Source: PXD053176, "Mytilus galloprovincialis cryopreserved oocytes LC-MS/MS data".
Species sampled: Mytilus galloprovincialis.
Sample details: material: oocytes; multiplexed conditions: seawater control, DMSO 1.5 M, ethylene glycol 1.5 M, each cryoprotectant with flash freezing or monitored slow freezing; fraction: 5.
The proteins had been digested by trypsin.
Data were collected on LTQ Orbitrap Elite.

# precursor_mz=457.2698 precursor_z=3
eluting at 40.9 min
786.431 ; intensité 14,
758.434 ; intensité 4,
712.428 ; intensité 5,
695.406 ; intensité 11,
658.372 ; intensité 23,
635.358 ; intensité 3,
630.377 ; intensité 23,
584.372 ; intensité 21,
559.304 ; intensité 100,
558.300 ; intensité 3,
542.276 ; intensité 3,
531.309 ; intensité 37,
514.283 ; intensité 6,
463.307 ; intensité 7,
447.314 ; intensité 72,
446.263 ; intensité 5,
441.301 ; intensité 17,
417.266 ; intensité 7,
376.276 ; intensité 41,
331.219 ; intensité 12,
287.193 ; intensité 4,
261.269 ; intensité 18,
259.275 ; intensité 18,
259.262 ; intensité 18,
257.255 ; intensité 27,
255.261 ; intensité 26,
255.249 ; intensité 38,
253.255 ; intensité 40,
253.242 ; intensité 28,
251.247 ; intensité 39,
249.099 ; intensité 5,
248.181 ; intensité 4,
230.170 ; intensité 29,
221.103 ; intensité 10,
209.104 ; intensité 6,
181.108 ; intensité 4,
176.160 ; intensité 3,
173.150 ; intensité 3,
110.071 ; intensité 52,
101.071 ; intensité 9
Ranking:
#1 [TMT6plex]-TNNVQHAK[TMT6plex] (very high)
Modifications: a TMT 6/10/11-plex tag on the N-terminus and a TMT 6/10/11-plex tag on K8
Elemental formula: C53[13C]8H102N16[15N]2O17
Precursor mass error: -0.3 ppm
Bonds covered: 6 of 7
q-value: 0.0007
Precursor neutral mass: 1368.788 Da
Order not fixed by the main ion series: none
Peak assignments: {"101.071": "Imm-Q", "110.071": "Imm-H", "181.108": "HA-CO internal", "209.104": "HA internal", "230.170": "intact tag", "331.219": "b1", "376.276": "y1", "417.266": "a2", "447.314": "y2", "531.309": "a3", "542.276": "b3-NH3", "559.304": "b3", "584.372": "y3", "630.377": "a4", "658.372": "b4", "695.406": "y4-NH3", "712.428": "y4", "758.434": "a5", "786.431": "b5"}